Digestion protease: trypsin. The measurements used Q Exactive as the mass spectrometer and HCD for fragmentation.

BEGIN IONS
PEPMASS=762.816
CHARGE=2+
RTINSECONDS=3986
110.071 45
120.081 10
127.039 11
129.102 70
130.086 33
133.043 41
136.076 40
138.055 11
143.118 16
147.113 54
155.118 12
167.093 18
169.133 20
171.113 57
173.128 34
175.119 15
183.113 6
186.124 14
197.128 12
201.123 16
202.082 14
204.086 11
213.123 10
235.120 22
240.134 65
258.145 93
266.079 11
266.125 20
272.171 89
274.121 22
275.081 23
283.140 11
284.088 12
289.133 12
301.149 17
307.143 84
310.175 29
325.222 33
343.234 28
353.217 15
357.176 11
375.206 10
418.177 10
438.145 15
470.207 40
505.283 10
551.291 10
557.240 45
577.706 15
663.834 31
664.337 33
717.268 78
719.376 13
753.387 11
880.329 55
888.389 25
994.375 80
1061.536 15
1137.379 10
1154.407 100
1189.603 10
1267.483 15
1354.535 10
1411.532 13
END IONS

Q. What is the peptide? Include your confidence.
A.
  LGSLC[+57.0215]NYC[+57.0215]SYC[+57.0215]K [99%]

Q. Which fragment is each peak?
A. 129.102 is y1-H2O | 130.086 is y1-NH3 | 133.043 is C(cam) immonium | 136.076 is Y immonium | 143.118 is a2 | 147.113 is y1 | 171.113 is b2 | 173.128 is internal SL-CO | 183.113 is internal SL-H2O | 201.123 is internal SL | 240.134 is b3-H2O | 258.145 is b3 | 274.121 is internal LC[+57.0215] | 275.081 is internal C[+57.0215]N | 289.133 is y2-H2O | 307.143 is y2 | 353.217 is b4-H2O | 418.177 is internal GSLC[+57.0215] | 438.145 is internal C[+57.0215]NY | 470.207 is y3 | 557.240 is y4 | 577.706 is y8²⁺ | 717.268 is y5 | 880.329 is y6 | 994.375 is y7 | 1137.379 is y8-NH3 | 1154.407 is y8 | 1267.483 is y9 | 1411.532 is y11

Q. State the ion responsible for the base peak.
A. What appears at m/z 1154.407 is y8, namely the last 8 residues (CNYCSYCK), charge 1+.